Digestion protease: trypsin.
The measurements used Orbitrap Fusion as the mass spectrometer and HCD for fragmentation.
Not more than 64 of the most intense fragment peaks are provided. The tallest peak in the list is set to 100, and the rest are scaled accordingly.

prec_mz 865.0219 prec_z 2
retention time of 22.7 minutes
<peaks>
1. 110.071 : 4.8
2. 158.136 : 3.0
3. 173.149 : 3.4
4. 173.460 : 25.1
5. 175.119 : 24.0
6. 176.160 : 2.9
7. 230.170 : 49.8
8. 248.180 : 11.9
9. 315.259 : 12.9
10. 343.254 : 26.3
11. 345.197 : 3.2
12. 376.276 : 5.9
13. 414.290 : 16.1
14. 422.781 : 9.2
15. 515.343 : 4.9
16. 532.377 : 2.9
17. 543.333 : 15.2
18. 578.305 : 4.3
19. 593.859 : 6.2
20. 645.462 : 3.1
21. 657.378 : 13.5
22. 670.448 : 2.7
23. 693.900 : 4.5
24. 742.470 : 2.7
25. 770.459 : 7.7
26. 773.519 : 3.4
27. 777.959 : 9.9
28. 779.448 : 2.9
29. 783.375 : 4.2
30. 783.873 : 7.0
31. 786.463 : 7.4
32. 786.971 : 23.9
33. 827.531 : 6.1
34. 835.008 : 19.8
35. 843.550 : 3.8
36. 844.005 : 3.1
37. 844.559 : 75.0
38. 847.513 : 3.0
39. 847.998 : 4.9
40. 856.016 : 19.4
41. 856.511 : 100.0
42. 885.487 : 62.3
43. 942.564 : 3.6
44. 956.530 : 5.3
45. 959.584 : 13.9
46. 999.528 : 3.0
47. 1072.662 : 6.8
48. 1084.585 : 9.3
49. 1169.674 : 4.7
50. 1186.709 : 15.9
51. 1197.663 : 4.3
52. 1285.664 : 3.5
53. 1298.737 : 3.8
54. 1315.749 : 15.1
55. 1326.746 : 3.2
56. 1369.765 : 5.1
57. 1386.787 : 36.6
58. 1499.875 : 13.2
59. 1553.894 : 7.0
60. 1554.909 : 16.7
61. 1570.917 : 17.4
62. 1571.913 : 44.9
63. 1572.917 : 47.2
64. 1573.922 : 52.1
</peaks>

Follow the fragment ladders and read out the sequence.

Given a precursor m/z of 865.0219 and a charge of 2+, the neutral mass equals 1728.029 Da.

From the C-terminus, the y series, with water plus one proton (19.018) as its origin:
y1 175.119: +156.101 = R
y2 532.377: +357.258 = K(+229.16)
y3 645.462: +113.085 = L/I
y4 773.519: +128.057 = Q
y5 844.559: +71.040 = A
y6 959.584: +115.025 = D
y7 1072.662: +113.078 = L/I
y8 1186.709: +114.047 = N
y9 1315.749: +129.040 = E
y10 1386.787: +71.038 = A
The whole peptide (MH+) lies 342.25 above the last y ion, matching L/I with the terminal +229.16

In the b series, reading runs from the N-terminus and begins at a proton (1.007):
b1 343.254: +342.247 = L/I with the terminal +229.16
b2 414.290: +71.036 = A
b3 543.333: +129.043 = E
b4 657.378: +114.045 = N
b5 770.459: +113.081 = L/I
b6 885.487: +115.028 = D
b7 956.530: +71.043 = A
b8 1084.585: +128.055 = Q
b9 1197.663: +113.078 = L/I
b10 1554.909: +357.246 = K(+229.16)
Step from the final b ion to the whole peptide (MH+ - H2O): 156.12 = R

The matched peptide reads (tmt)-LAENIDAQLK(tmt)R and has a calculated mass of 1728.030 Da. The ladders do not distinguish L from I.

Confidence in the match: firm, 99%
Explained peaks: 175.119 [y1+]; 230.170 [cleaved tag]; 315.259 [a1+]; 343.254 [b1+]; 414.290 [b2+]; 422.781 [y5++]; 515.343 [a3+]; 532.377 [y2+]; 543.333 [b3+]; 593.859 [y8++]; 645.462 [y3+]; 657.378 [b4+]; 670.448 [int(AQLK(tmt))]; 693.900 [y10++]; 742.470 [a5+]; 770.459 [b5+]; 773.519 [y4+]; 777.959 [b10++]; 827.531 [y5-NH3+]; 844.559 [y5+]; 856.016 [parent-H2O++]; 856.511 [parent-NH3++]; 885.487 [b6+]; 942.564 [y6-NH3+]; 956.530 [b7+]; 959.584 [y6+]; 1072.662 [y7+]; 1084.585 [b8+]; 1169.674 [y8-NH3+]; 1186.709 [y8+]; 1197.663 [b9+]; 1298.737 [y9-NH3+]; 1315.749 [y9+]; 1369.765 [y10-NH3+]; 1386.787 [y10+]; 1554.909 [b10+]